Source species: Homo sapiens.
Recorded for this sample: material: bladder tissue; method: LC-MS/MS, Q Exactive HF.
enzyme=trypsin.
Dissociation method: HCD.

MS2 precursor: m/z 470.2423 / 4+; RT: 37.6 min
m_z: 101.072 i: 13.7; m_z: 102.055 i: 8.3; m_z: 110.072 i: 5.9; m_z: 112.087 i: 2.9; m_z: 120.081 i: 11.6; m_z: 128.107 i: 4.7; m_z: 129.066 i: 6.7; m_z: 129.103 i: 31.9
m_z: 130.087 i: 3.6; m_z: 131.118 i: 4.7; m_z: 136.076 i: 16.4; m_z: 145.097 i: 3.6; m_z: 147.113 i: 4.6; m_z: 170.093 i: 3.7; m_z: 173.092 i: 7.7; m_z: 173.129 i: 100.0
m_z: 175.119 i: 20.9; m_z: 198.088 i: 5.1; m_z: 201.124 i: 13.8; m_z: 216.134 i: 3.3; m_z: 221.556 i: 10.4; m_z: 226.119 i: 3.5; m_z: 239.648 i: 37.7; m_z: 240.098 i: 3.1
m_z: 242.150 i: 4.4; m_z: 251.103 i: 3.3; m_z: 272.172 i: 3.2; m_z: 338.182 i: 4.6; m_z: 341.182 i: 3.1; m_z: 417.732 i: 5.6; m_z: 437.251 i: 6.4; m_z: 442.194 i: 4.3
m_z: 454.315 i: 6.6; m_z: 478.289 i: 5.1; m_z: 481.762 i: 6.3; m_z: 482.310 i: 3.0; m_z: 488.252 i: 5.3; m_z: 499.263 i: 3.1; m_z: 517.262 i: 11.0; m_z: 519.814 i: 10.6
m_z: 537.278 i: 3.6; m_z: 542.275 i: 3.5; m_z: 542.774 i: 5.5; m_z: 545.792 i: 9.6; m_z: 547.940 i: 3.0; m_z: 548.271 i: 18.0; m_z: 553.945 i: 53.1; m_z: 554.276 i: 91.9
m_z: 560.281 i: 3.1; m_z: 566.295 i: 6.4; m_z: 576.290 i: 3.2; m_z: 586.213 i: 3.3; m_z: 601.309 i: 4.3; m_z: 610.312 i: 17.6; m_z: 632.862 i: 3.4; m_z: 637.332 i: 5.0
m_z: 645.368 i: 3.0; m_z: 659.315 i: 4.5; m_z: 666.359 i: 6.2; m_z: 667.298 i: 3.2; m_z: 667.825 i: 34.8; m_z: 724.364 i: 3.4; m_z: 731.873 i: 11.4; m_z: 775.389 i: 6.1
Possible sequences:
1. SLQSKDEQQQLDFRR: almost certain
Modified residues: none | Chemical formula: C78H128N26O28 | Calculated mass: 1876.9391 Da | Mass error: +0.5 ppm | Intensity explained: 48% | Bonds covered: 10 of 14 | Species: Homo sapiens
Peak annotations: {"101.072": "imm. Q", "102.055": "imm. E", "112.087": "imm. R-NH3", "120.081": "imm. F", "173.129": "a2", "175.119": "y1", "201.124": "b2", "216.134": "int SK", "239.648": "y3^2", "242.150": "int LQ", "417.732": "y6^2", "478.289": "y3", "481.762": "y7^2", "488.252": "y11^3", "517.262": "y12^3", "537.278": "y8-NH3^2", "545.792": "y8^2", "576.290": "y4-NH3", "601.309": "y9-H2O^2", "610.312": "y9^2", "659.315": "y10-NH3^2", "667.825": "y10^2", "731.873": "y11^2", "775.389": "y12^2"}